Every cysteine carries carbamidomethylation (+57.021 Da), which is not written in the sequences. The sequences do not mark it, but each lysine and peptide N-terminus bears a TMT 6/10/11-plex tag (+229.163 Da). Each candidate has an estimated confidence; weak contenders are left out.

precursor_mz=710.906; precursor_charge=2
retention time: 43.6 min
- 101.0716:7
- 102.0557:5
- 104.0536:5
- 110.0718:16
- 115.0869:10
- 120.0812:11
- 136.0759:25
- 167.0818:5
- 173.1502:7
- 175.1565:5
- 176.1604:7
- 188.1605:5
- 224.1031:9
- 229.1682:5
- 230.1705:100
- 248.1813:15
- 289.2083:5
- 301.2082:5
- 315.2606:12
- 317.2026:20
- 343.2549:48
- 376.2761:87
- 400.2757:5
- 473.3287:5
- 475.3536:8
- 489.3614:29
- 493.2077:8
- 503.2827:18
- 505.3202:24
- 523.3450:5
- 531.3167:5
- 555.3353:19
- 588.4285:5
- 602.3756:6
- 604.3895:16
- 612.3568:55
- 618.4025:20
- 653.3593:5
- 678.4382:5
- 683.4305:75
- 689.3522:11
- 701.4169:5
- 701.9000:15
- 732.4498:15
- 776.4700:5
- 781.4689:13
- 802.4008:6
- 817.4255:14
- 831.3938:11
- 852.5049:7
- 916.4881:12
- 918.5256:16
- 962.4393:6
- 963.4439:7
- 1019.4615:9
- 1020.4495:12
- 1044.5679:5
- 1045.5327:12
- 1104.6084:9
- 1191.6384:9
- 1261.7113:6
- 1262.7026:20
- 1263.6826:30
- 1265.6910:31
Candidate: SWWQVEK
Probability correct: 99%
Molecular formula: C62[13C]8H103N13[15N]2O16; Calculated monoisotopic mass: 1419.7916 Da; Bond coverage: 6 of 6; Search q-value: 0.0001; From protein: Vesicle amine transport 1-like (Vat1l, M0R3N4); Protein positions: 292-298; Measured neutral mass: 1419.797 Da; Order taken from the database: none
Peak assignments: {"376.2761": "y1", "505.3202": "y2", "604.3895": "y3", "732.4498": "y4", "918.5256": "y5", "1104.6084": "y6", "317.2026": "b1", "503.2827": "b2", "817.4255": "b4", "916.4881": "b5", "1045.5327": "b6", "289.2083": "a1", "701.9000": "precursor-18(2+)", "101.0716": "imm(Q)", "102.0557": "imm(E)", "230.1705": "tag ion"}

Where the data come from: Sample: Rattus norvegicus. Sample details: material: adenohypophysis; multiplexed conditions: negative control and GnRH (gonadorelin) treated. Enzymatic digestion was performed using trypsin. Fragment spectra were generated by HCD and measured on Q Exactive HF.